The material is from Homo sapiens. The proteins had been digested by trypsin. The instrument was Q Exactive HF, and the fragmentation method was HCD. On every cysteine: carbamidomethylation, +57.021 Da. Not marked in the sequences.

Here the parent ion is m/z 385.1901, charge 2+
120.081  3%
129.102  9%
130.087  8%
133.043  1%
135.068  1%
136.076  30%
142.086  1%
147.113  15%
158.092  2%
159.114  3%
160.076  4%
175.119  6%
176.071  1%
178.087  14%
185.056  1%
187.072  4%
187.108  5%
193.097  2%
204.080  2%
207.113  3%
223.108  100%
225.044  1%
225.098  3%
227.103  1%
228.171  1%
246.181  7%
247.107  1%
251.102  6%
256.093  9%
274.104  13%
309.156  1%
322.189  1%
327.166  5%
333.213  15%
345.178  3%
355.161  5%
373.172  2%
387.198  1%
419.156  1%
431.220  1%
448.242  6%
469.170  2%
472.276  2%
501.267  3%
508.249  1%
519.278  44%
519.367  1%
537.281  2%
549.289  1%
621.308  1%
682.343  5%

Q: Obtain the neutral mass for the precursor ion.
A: Take the m/z, subtract 1.00728, multiply what remains by 2, and you get 768.366 Da.

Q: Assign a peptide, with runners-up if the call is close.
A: SYADSVK
Estimated confidence: almost certain, 99%

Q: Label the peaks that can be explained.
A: y1 (147.113), y2 (246.181), y3 (333.213), y4 (448.242), y5 (519.278), y6 (682.343), b2 (251.102), y1-H2O (129.102), y1-NH3 (130.087), y2-H2O (228.171), y5-H2O (501.267), b4-H2O (419.156), a2 (223.108), SV-CO internal (159.114), AD internal (187.072), SV internal (187.108), ADS-H2O internal (256.093), ADS internal (274.104), ADSV internal (373.172), imm(Y) (136.076)

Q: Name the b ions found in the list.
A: b2.